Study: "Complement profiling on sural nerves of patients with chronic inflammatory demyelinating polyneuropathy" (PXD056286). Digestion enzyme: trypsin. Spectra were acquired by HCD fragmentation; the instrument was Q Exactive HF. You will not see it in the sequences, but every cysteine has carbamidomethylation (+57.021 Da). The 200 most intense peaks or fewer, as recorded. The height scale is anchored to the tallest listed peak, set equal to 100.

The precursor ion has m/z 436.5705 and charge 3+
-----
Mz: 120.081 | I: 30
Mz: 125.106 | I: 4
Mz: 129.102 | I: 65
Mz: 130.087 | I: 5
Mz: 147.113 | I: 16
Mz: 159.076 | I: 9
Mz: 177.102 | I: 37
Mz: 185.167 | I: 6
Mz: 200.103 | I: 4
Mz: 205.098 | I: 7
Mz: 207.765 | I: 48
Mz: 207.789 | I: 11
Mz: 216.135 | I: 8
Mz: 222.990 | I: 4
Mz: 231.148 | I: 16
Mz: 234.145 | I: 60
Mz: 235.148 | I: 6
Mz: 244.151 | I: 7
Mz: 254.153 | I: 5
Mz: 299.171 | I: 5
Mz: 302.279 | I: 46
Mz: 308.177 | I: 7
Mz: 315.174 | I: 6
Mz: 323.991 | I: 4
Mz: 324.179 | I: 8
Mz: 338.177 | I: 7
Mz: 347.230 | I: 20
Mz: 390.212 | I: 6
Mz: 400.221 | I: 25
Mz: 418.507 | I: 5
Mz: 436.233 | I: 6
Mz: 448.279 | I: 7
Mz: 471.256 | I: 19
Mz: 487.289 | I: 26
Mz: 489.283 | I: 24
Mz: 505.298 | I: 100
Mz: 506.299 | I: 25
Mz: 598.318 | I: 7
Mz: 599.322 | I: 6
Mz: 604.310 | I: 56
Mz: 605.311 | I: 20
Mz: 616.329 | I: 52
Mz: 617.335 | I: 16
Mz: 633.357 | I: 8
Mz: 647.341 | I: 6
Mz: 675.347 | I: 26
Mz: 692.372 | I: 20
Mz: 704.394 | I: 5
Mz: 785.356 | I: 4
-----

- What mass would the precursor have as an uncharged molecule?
  Evaluating 3 × (m/z − 1.00728) gives 1306.690 Da.

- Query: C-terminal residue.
  K, lysine.

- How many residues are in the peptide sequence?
  Length: 13 residues.

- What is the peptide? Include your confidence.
  * GFKGVDAQGTLSK	99%

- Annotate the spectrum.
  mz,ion
120.081,Imm-F
129.102,y1-H2O
130.087,y1-NH3
147.113,y1
159.076,GT internal
177.102,a2
200.103,AQ internal
205.098,b2
216.135,y2-H2O
234.145,y2
235.148,y2 13C
244.151,y5-H2O^2
308.177,y6-H2O^2
338.177,b7^2
347.230,y3
390.212,b4
400.221,KGVD internal
448.279,y4
487.289,y5-H2O
489.283,b5
505.298,y5
506.299,y5 13C
604.310,b6
605.311,b6 13C
616.329,y6-NH3
617.335,y6-NH3 13C
633.357,y6
675.347,b7
704.394,y7